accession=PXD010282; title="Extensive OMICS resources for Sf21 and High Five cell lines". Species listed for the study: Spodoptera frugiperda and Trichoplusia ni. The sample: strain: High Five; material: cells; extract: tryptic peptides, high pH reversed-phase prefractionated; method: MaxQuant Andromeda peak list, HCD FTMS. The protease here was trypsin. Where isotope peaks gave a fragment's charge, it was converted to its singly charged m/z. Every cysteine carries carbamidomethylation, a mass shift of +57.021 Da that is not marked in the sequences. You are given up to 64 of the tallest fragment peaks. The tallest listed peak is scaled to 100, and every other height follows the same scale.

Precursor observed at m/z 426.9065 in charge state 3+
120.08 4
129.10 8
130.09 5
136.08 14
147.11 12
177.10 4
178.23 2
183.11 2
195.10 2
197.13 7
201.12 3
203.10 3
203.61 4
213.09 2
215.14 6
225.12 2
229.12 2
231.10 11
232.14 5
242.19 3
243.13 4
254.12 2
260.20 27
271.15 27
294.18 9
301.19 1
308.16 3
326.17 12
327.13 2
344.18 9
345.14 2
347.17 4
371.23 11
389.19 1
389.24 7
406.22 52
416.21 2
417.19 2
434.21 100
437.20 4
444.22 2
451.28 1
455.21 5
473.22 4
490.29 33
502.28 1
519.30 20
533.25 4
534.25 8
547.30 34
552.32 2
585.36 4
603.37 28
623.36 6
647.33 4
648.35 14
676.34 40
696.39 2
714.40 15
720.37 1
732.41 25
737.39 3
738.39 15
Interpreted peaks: 147.11 y1 +K, 260.20 y2 +L, 389.24 y3 +E, 490.29 y4 +T, 603.37 y5 +L, 732.41 y6 +E, 271.15 b2 +RN, 434.21 b3 +Y, 547.30 b4 +L, 676.34 b5 +E, 129.10 y1-18, 130.09 y1-17, 242.19 y2-18, 371.23 y3-18, 585.36 y5-18, 714.40 y6-18, 254.12 b2-17, 406.22 a3, 519.30 a4, 648.35 a5, 197.13 int LT-18, 203.10 int TE-28, 213.09 int TE-18, 215.14 int LT, 225.12 int LE-18, 231.10 int TE, 243.13 int LE, 326.17 int ELT-18, 344.18 int ELT, 473.22 int ELTE, 136.08 immonium Y
Ranking:
1. RNYLELTELK (99%)
Modified residues: none | Chemical formula: C57H95N15O18 | Cleavages seen: 8 of 9 | Order not shown by the fragments: R1-N2